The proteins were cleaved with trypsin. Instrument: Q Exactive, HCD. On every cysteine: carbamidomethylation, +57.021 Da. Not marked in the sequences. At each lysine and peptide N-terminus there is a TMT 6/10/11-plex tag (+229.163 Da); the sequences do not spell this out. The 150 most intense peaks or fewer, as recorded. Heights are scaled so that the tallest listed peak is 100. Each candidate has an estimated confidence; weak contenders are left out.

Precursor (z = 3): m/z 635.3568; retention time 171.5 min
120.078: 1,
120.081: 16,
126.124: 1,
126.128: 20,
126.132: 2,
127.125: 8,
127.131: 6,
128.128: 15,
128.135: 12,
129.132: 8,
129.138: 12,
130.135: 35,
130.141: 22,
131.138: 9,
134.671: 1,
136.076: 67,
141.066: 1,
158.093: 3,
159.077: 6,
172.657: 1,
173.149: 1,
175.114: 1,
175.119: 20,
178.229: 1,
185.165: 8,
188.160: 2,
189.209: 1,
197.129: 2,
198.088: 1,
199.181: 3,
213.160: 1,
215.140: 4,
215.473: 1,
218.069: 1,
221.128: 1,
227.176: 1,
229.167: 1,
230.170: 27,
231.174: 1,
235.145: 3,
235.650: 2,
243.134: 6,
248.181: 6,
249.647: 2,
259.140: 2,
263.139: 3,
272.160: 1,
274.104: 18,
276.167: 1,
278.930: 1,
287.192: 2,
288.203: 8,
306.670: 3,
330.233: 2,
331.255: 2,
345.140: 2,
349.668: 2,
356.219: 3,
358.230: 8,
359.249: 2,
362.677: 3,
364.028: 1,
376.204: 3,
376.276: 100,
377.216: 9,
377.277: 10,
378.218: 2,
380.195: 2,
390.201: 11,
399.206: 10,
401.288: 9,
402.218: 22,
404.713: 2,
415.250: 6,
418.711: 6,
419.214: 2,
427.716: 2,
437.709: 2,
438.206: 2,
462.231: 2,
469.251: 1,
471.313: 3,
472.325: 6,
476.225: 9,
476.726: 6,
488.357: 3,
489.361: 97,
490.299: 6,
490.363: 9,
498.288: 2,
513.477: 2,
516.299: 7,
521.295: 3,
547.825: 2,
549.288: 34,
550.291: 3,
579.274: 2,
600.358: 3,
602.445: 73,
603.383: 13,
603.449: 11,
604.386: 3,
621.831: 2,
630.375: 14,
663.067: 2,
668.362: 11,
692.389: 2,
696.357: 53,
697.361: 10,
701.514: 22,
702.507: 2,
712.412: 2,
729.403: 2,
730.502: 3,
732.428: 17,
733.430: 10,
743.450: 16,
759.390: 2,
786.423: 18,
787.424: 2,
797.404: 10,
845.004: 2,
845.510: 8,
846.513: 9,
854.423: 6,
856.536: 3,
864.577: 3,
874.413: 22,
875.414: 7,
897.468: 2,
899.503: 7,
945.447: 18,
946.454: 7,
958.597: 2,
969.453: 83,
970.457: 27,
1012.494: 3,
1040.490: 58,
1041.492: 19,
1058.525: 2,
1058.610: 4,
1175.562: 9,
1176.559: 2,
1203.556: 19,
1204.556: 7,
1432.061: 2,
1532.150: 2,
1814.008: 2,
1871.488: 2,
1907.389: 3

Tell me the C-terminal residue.
K, that is, lysine.

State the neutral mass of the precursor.
From (m/z − 1.00728) × 3 we get 1903.049 Da.

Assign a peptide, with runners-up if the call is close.
- GDFFTGDAYVILK (99%)

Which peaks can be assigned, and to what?
376.276 = y1, 489.361 = y2, 969.453 = b7, 602.445 = y3, 136.076 = imm(Y), 1040.490 = b8, 696.357 = b4, 130.135 = reporter, 549.288 = b3, 970.457 = b7 M+1, 230.170 = cleaved tag, 402.218 = b2, 701.514 = y4, 130.141 = reporter, 126.128 = reporter, 1203.556 = b9, 1041.492 = b8 M+1, 274.104 = int. TGD, 120.081 = imm(F), 128.128 = reporter, 128.135 = reporter, 129.138 = reporter, 668.362 = a4, 603.449 = y3 M+1, 377.277 = y1 M+1, 797.404 = b5, 697.361 = b4 M+1, 131.138 = reporter, 1175.562 = a9, 490.363 = y2 M+1, 127.125 = reporter, 185.165 = int. VI-CO, 129.132 = reporter, 1204.556 = b9 M+1, 127.131 = reporter, 854.423 = b6, 159.077 = int. TG, 1012.494 = a8, 521.295 = a3, 199.181 = int. IL-CO, 550.291 = b3 M+1, 235.145 = int. YV-CO, 864.577 = y5, 263.139 = int. YV, 345.140 = int. TGDA, 1176.559 = a9 M+1, 287.192 = b1, 126.132 = reporter, 359.249 = y1-NH3, 231.174 = cleaved tag M+1, 141.066 = int. TG-H2O, 213.160 = int. VI, 126.124 = reporter, 227.176 = int. IL

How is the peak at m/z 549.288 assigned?
Ion: b3. m/z: 549.288. Corresponds to the first 3 residues (GDF), charge 1+.

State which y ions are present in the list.
y1, y2, y3, y4 and y5.

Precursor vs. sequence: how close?
Theory gives m/z 635.3572; the error is then -0.6 ppm.

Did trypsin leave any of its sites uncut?
No missed cleavages.